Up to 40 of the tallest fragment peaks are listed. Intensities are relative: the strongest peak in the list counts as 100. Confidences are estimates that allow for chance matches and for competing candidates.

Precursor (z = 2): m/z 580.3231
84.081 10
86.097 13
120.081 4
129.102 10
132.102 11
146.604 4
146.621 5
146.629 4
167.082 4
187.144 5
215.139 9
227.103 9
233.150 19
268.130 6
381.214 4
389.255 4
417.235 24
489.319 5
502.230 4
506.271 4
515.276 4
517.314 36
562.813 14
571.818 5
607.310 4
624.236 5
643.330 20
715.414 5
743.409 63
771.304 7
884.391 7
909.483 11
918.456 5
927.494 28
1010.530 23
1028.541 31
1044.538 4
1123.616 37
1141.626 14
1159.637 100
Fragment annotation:
84.081	immonium K-NH3
86.097	immonium L/I
120.081	immonium F
132.102	y1
215.139	y2-H2O
227.103	int PE
233.150	y2
389.255	b3
417.235	y4
489.319	a5
517.314	b5
643.330	y6
715.414	a7
743.409	b7
909.483	b9-H2O
918.456	y9
927.494	b9
1010.530	b10-H2O
1028.541	b10
1159.637	precursor
Assignment: KLFGAPEPSTI
Certainty: very high
PTMs: none
Chemical formula: C54H86N12O16
Calculated monoisotopic mass: 1158.6285 Da
Bond coverage: 6 of 10
Protein match: La-related protein 1 (LARP1, Q6PKG0)
Organism: Homo sapiens
Observed mass: 1158.632 Da
Order not fixed by the main ion series: K1-L2, G4-A5, P6-E7, P8-S9

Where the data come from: Organism of origin: Homo sapiens. Conditions of this sample: run type: fraction series; strain: SK-N-MC expressing HLA-A*02:01; material: cells; health: Ewing sarcoma; treatment: untreated; extract: HLA class I peptides (bb7.2 immunoprecipitation); fraction: 1. Which protease was used? None; the peptides were measured undigested. The experiment used Orbitrap Fusion as its mass spectrometer.